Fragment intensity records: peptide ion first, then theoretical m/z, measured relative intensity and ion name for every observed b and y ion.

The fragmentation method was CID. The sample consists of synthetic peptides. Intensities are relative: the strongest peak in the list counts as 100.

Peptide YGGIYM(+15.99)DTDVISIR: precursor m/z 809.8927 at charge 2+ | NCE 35
278.114 | 13 "b3";
288.203 | 3 "y2";
375.235 | 43 "y3";
391.198 | 9 "b4";
488.319 | 30 "y4";
554.261 | 6 "b5";
587.388 | 22 "y5";
614.798 | 21 "y10^2+";
671.340 | 3 "y11^2+";
699.850 | 6 "y12^2+";
701.296 | 9 "b6";
702.414 | 15 "y6";
728.361 | 5 "y13^2+";
803.462 | 11 "y7";
816.323 | 2 "b7";
917.371 | 3 "b8";
918.489 | 47 "y8";
1032.398 | 11 "b9";
1065.525 | 54 "y9";
1131.466 | 15 "b10";
1228.588 | 100 "y10";
1244.550 | 27 "b11";
1331.582 | 2 "b12";
1398.693 | 1 "y12";
1444.667 | 3 "b13"

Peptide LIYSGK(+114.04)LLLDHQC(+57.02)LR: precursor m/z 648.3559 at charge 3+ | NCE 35
227.175 | 7 "b2";
357.179 | 4 "y5^2+";
390.239 | 3 "b3";
414.693 | 1 "y6^2+";
448.234 | 1 "y3";
471.235 | 4 "y7^2+";
477.271 | 2 "b4";
527.777 | 2 "y8^2+";
534.292 | 1 "b5";
576.292 | 3 "y4";
584.319 | 3 "y9^2+";
615.858 | 2 "b10^2+";
705.388 | 3 "y10^2+";
713.351 | 3 "y5";
733.898 | 10 "y11^2+";
748.417 | 1 "b12^2+";
776.430 | 3 "b6";
777.414 | 39 "y12^2+";
828.378 | 2 "y6";
858.946 | 100 "y13^2+";
889.514 | 1 "b7";
915.488 | 6 "y14^2+";
941.462 | 1 "y7";
1002.598 | 1 "b8"

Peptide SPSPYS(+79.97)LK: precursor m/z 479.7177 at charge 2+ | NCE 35
147.113 | 20 "y1";
185.092 | 78 "b2";
260.197 | 23 "y2";
272.124 | 26 "b3";
295.633 | 8 "y4^2+";
344.159 | 15 "y5^2+";
369.177 | 9 "b4";
387.675 | 100 "y6^2+";
427.195 | 13 "y3";
436.202 | 67 "y7^2+";
532.240 | 9 "b5";
590.259 | 30 "y4";
687.311 | 59 "y5";
699.239 | 17 "b6";
774.343 | 46 "y6";
812.323 | 21 "b7"

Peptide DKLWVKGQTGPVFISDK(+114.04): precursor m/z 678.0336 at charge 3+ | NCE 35
244.129 | 17 "b2";
261.156 | 64 "y1";
272.150 | 3 "b4^2+";
321.684 | 5 "b5^2+";
357.213 | 30 "b3";
376.183 | 38 "y2";
385.732 | 2 "b6^2+";
411.721 | 2 "y6^2+";
414.242 | 3 "b7^2+";
460.248 | 10 "y7^2+";
463.215 | 90 "y3";
478.272 | 6 "b8^2+";
488.759 | 3 "y8^2+";
528.795 | 12 "b9^2+";
539.282 | 6 "y9^2+";
543.293 | 32 "b4";
557.306 | 11 "b10^2+";
576.299 | 38 "y4";
603.312 | 10 "y10^2+";
605.833 | 8 "b11^2+";
631.822 | 8 "y11^2+";
642.361 | 64 "b5";
655.367 | 42 "b12^2+";
695.870 | 16 "y12^2+";
723.367 | 52 "y5";
728.901 | 28 "b13^2+";
745.404 | 48 "y13^2+";
770.456 | 14 "b6";
785.443 | 100 "b14^2+";
822.436 | 9 "y6";
827.477 | 7 "b7";
828.959 | 22 "b15^2+";
838.444 | 93 "y14^2+";
886.473 | 87 "b16^2+";
894.986 | 75 "y15^2+";
919.488 | 22 "y7";
955.536 | 7 "b8";
959.033 | 4 "y16^2+";
976.510 | 18 "y8";
1056.584 | 6 "b9";
1077.557 | 11 "y9";
1113.605 | 9 "b10";
1210.658 | 1 "b11";
1262.638 | 5 "y11";
1309.726 | 4 "b12"

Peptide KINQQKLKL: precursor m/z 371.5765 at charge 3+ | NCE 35
132.102 | 8 "y1";
242.186 | 7 "b2";
242.648 | 2 "b4^2+";
260.197 | 3 "y2";
306.677 | 3 "b5^2+";
315.221 | 3 "y5^2+";
356.229 | 18 "b3";
427.266 | 11 "b7^2+";
436.272 | 21 "y7^2+";
484.288 | 10 "b4";
491.314 | 100 "b8^2+";
492.814 | 84 "y8^2+";
501.376 | 34 "y4";
612.346 | 3 "b5";
740.441 | 3 "b6";
853.525 | 2 "b7"

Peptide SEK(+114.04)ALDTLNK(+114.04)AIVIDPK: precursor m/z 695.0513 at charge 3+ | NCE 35
217.082 | 2 "b2";
244.166 | 79 "y2";
286.176 | 1 "y5^2+";
359.193 | 16 "y3";
379.688 | 1 "b6^2+";
459.220 | 35 "b3";
472.277 | 19 "y4";
486.753 | 3 "b8^2+";
499.306 | 11 "y8^2+";
530.257 | 15 "b4";
543.775 | 3 "b9^2+";
556.327 | 21 "y9^2+";
571.345 | 48 "y5";
612.869 | 9 "y10^2+";
643.341 | 34 "b5";
663.393 | 37 "y11^2+";
664.844 | 24 "b10^2+";
684.429 | 37 "y6";
700.362 | 9 "b11^2+";
720.906 | 15 "y12^2+";
755.466 | 49 "y7";
756.904 | 65 "b12^2+";
758.368 | 21 "b6";
777.448 | 24 "y13^2+";
806.439 | 34 "b13^2+";
812.967 | 35 "y14^2+";
859.416 | 9 "b7";
862.981 | 25 "b14^2+";
920.494 | 100 "b15^2+";
934.036 | 24 "y15^2+";
969.021 | 4 "b16^2+";
972.500 | 19 "b8";
997.604 | 6 "y8";
998.557 | 4 "y16^2+";
1086.543 | 11 "b9";
1111.647 | 5 "y9";
1328.680 | 3 "b10";
1399.718 | 4 "b11";
1512.802 | 1 "b12"

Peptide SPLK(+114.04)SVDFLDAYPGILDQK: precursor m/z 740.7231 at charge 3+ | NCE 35
275.171 | 3 "y2";
298.176 | 4 "b3";
385.724 | 24 "y7^2+";
390.198 | 6 "y3";
467.256 | 6 "y8^2+";
494.759 | 1 "b8^2+";
503.282 | 8 "y4";
540.314 | 4 "b4";
551.301 | 3 "b9^2+";
560.288 | 1 "y10^2+";
608.814 | 13 "b10^2+";
616.366 | 4 "y5";
627.346 | 6 "b5";
644.333 | 18 "b11^2+";
673.388 | 8 "y6";
690.364 | 4 "y12^2+";
725.864 | 36 "b12^2+";
726.414 | 25 "b6";
770.441 | 100 "y7";
774.391 | 4 "b13^2+";
797.412 | 4 "y14^2+";
802.901 | 1 "b14^2+";
841.441 | 4 "b7";
859.443 | 6 "b15^2+";
915.985 | 5 "b16^2+";
933.504 | 16 "y8";
961.997 | 2 "y16^2+";
973.499 | 7 "b17^2+";
988.510 | 4 "b8";
1004.541 | 7 "y9";
1037.528 | 3 "b18^2+";
1101.594 | 3 "b9";
1119.568 | 6 "y10";
1216.621 | 1 "b10";
1287.658 | 3 "b11";
1450.721 | 7 "b12"

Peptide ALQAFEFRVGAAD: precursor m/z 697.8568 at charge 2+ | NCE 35
205.082 | 4 "y2";
276.119 | 6 "y3";
313.187 | 12 "b3";
333.140 | 10 "y4";
384.224 | 15 "b4";
432.209 | 36 "y5";
482.256 | 4 "b8^2+";
506.248 | 1 "y9^2+";
531.293 | 21 "b5";
541.767 | 4 "y10^2+";
560.301 | 11 "b10^2+";
588.310 | 43 "y6";
595.819 | 100 "b11^2+";
605.796 | 37 "y11^2+";
631.338 | 72 "b12^2+";
660.335 | 35 "b6";
662.338 | 25 "y12^2+";
735.378 | 54 "y7";
807.404 | 24 "b7";
864.421 | 51 "y8";
963.505 | 67 "b8";
1011.489 | 42 "y9";
1062.573 | 47 "b9";
1082.526 | 35 "y10";
1119.595 | 24 "b10";
1190.632 | 25 "b11";
1210.585 | 4 "y11"

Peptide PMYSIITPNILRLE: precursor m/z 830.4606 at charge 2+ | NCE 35
392.164 | 12 "b3";
417.246 | 8 "y3";
479.196 | 9 "b4";
530.330 | 9 "y4";
592.280 | 25 "b5";
634.882 | 1 "y11^2+";
643.414 | 4 "y5";
700.392 | 24 "b12^2+";
705.364 | 33 "b6";
716.414 | 5 "y12^2+";
757.457 | 23 "y6";
781.934 | 2 "y13^2+";
806.412 | 24 "b7";
854.509 | 99 "y7";
955.557 | 100 "y8";
1017.507 | 2 "b9";
1068.641 | 100 "y9";
1130.591 | 8 "b10";
1181.725 | 12 "y10";
1243.676 | 6 "b11";
1268.757 | 13 "y11";
1399.777 | 2 "b12";
1431.821 | 12 "y12"

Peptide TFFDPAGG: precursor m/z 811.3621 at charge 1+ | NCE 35
249.123 | 3 "b2";
301.151 | 100 "y4";
396.192 | 2 "b3";
416.178 | 41 "y5";
511.219 | 15 "b4";
563.246 | 46 "y6";
608.271 | 11 "b5";
679.309 | 76 "b6";
710.314 | 5 "y7";
736.330 | 90 "b7"

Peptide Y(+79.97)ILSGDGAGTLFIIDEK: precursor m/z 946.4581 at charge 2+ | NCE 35
276.155 | 2 "y2";
357.121 | 44 "b2";
391.182 | 36 "y3";
470.205 | 13 "b3";
489.779 | 8 "y8^2+";
504.266 | 44 "y4";
518.290 | 21 "y9^2+";
553.808 | 7 "y10^2+";
557.237 | 29 "b4";
582.319 | 9 "y11^2+";
614.259 | 7 "b5";
617.350 | 45 "y5";
639.832 | 7 "y12^2+";
668.343 | 18 "y13^2+";
711.859 | 13 "y14^2+";
729.286 | 25 "b6";
764.419 | 81 "y6";
768.401 | 84 "y15^2+";
786.307 | 39 "b7";
824.943 | 26 "y16^2+";
857.344 | 38 "b8";
877.503 | 40 "y7";
914.366 | 100 "b9";
978.551 | 29 "y8";
1015.413 | 20 "b10";
1035.572 | 58 "y9";
1106.609 | 20 "y10";
1128.497 | 11 "b11";
1163.631 | 58 "y11";
1275.566 | 27 "b12";
1278.658 | 6 "y12";
1335.679 | 43 "y13";
1388.650 | 48 "b13";
1422.711 | 68 "y14";
1501.734 | 32 "b14";
1535.795 | 15 "y15";
1616.761 | 21 "b15";
1648.879 | 13 "y16";
1745.803 | 19 "b16"

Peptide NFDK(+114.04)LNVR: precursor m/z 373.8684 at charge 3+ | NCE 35
175.119 | 18 "y1";
194.619 | 7 "y3^2+";
251.161 | 7 "y4^2+";
262.119 | 17 "b2";
274.187 | 24 "y2";
310.145 | 18 "b4^2+";
366.687 | 30 "b5^2+";
377.146 | 2 "b3";
388.230 | 100 "y3";
423.709 | 10 "b6^2+";
429.743 | 83 "y6^2+";
473.243 | 3 "b7^2+";
501.314 | 23 "y4";
503.277 | 79 "y7^2+";
619.283 | 4 "b4";
732.367 | 2 "b5"

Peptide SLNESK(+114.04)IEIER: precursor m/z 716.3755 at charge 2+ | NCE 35
304.162 | 14 "y2";
315.166 | 2 "b3";
417.246 | 23 "y3";
443.735 | 2 "b7^2+";
444.209 | 6 "b4";
451.259 | 1 "y6^2+";
494.775 | 5 "y7^2+";
531.241 | 3 "b5";
546.288 | 44 "y4";
559.296 | 6 "y8^2+";
564.798 | 1 "b9^2+";
616.318 | 87 "y9^2+";
659.372 | 100 "y5";
672.859 | 3 "y10^2+";
773.379 | 10 "b6";
886.463 | 17 "b7";
901.510 | 20 "y6";
988.542 | 44 "y7";
1015.505 | 11 "b8";
1117.585 | 17 "y8";
1128.589 | 11 "b9";
1231.628 | 9 "y9";
1257.632 | 8 "b10"